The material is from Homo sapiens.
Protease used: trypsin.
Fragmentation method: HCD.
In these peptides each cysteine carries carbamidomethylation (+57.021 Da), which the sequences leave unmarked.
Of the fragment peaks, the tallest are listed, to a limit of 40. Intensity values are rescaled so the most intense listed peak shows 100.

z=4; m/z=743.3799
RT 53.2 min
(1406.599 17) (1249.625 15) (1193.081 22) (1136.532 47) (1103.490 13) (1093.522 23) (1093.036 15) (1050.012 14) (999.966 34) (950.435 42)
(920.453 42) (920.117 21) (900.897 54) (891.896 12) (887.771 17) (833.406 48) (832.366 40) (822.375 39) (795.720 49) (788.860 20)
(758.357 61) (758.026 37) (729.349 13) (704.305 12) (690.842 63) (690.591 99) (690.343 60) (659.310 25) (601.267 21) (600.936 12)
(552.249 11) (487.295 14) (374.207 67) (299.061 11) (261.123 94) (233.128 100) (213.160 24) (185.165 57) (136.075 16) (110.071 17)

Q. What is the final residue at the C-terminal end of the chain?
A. Arginine (R)

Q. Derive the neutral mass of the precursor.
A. 2969.490 Da. Working: subtract the proton mass 1.00728 from the m/z, then multiply by 4.

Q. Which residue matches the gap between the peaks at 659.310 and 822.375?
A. The gap comes to 163.065. The residue that fits is tyrosine (Y), residue mass 163.063.

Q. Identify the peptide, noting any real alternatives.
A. LVPYLLSSVVVHSGISSESGHYYSYAR, 0.99

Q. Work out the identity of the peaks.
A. [(110.071, "imm. H"), (136.075, "imm. Y"), (185.165, "a2"), (213.160, "b2"), (233.128, "int(PY-CO)"), (261.123, "int(PY)"), (374.207, "int(PYL)"), (552.249, "y9^2+"), (600.936, "y16^3+"), (601.267, "y16^3+ 13C"), (659.310, "y5"), (690.343, "y25^4+"), (690.591, "y25^4+ 13C"), (690.842, "y25^4+ 13C2"), (758.026, "y21^3+"), (758.357, "y21^3+ 13C"), (788.860, "y14^2+"), (795.720, "y22^3+"), (822.375, "y6"), (832.366, "y15^2+"), (833.406, "y23^3+"), (887.771, "y24^3+"), (891.896, "y16-H2O^2+"), (900.897, "y16^2+"), (920.117, "y25^3+"), (920.453, "y25^3+ 13C"), (950.435, "y17^2+"), (999.966, "y18^2+"), (1103.490, "y9"), (1136.532, "y21^2+"), (1193.081, "y22^2+"), (1249.625, "y23^2+"), (1406.599, "y12")]